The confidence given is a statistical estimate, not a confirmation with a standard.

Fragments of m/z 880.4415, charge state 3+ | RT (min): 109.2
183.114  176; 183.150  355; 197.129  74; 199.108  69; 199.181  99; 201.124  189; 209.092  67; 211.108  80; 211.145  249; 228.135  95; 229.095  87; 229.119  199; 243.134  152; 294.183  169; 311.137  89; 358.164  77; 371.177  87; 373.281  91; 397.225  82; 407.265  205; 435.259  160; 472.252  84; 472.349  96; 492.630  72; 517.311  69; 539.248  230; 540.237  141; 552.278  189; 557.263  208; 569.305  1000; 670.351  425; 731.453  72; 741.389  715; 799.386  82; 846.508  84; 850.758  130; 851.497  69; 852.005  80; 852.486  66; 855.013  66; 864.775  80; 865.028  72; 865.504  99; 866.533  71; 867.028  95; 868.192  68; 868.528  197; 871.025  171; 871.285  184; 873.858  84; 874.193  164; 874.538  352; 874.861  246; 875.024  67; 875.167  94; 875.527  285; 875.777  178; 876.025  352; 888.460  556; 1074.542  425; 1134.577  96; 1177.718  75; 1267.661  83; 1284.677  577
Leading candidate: EVEQALESAVNNAPIWFATPPAER (high)
Modifications: none; Molecular formula: C118H179N31O38; Calculated monoisotopic mass: 2638.3027 Da; Error: -0.0 ppm; Intensity explained: 51%
Matched peaks:
183.114  176 <none>; 183.150  355 <int(PI-CO)>; 197.129  74 <none>; 199.108  69 <int(TP)>; 199.181  99 <none>; 201.124  189 <a2>; 209.092  67 <none>; 211.108  80 <b2-H2O>; 211.145  249 <int(PI)>; 228.135  95 <none>; 229.095  87 <int(NN)>; 229.119  199 <b2>; 243.134  152 <int(LE)>; 294.183  169 <none>; 311.137  89 <none>; 358.164  77 <b3>; 371.177  87 <none>; 373.281  91 <none>; 397.225  82 <int(PIW)>; 407.265  205 <none>; 435.259  160 <none>; 472.252  84 <y4>; 472.349  96 <none>; 492.630  72 <none>; 517.311  69 <none>; 539.248  230 <b5-H2O>; 540.237  141 <b5-NH3>; 552.278  189 <y5-NH3>; 557.263  208 <b5>; 569.305  1000 <y5>; 670.351  425 <none>; 731.453  72 <none>; 741.389  715 <y7>; 799.386  82 <b7>; 846.508  84 <none>; 850.758  130 <none>; 851.497  69 <none>; 852.005  80 <none>; 852.486  66 <none>; 855.013  66 <none>; 864.775  80 <none>; 865.028  72 <none>; 865.504  99 <none>; 866.533  71 <none>; 867.028  95 <none>; 868.192  68 <none>; 868.528  197 <none>; 871.025  171 <none>; 871.285  184 <none>; 873.858  84 <none>; 874.193  164 <none>; 874.538  352 <none>; 874.861  246 <none>; 875.024  67 <none>; 875.167  94 <none>; 875.527  285 <none>; 875.777  178 <none>; 876.025  352 <none>; 888.460  556 <y8>; 1074.542  425 <y9>; 1134.577  96 <none>; 1177.718  75 <none>; 1267.661  83 <y11-NH3>; 1284.677  577 <y11>

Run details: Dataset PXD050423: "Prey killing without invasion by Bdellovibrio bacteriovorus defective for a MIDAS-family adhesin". The sample: organism: Escherichia coli prey with Bdellovibrio bacteriovorus predator; strain: B. bacteriovorus HD100 Δbd0875 on E. coli S17-1; material: empty bdelloplasts enriched by Percoll gradient; genotype: predator deletion of bd0875 (MIDAS adhesin). The proteins underwent trypsin digestion. Setup: Q Exactive, HCD.